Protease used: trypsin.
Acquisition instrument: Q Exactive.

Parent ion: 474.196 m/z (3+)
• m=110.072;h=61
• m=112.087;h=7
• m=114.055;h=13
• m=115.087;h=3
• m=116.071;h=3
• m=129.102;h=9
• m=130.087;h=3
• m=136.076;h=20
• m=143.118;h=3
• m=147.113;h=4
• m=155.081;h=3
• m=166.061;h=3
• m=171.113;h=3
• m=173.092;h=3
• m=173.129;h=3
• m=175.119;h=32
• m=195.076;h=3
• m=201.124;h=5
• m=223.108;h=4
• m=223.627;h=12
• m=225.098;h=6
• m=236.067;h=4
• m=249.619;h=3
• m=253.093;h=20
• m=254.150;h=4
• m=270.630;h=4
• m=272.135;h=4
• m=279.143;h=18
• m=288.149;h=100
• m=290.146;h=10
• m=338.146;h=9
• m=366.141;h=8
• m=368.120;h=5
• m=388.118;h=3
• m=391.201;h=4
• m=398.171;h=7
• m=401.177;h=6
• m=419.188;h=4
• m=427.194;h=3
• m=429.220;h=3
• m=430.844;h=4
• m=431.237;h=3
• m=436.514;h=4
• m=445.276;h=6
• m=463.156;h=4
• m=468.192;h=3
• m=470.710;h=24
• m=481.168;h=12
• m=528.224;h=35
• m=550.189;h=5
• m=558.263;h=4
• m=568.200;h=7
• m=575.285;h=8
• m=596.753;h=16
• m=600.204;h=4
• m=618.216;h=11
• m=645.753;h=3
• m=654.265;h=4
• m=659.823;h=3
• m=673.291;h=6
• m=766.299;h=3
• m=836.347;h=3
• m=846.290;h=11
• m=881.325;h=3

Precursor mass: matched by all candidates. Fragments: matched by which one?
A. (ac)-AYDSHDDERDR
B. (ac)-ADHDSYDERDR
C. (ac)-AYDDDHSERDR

B fits best.

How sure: 0.99
Fragment assignments:
imm. H	110.072
imm. R-17	112.087
b1	114.055
imm. Y	136.076
y1	175.119
y3^2	223.627
int. DH-28	225.098
int. DH	253.093
y2-18	272.135
y4-18^2	279.143
y4^2	288.149
y2	290.146
a3	338.146
b3	366.141
int. DHD	368.120
y9^3	398.171
int. DER	401.177
y6^2	427.194
y3-17	429.220
y10^3	436.514
b4-18	463.156
precursor-18^3	468.192
y7^2	470.710
b4	481.168
y8^2	528.224
b5-18	550.189
y4-17	558.263
b5	568.200
y4	575.285
y9^2	596.753
y10-17^2	645.753
y10^2	654.265
y5-17	673.291
y6-17	836.347
b7	846.290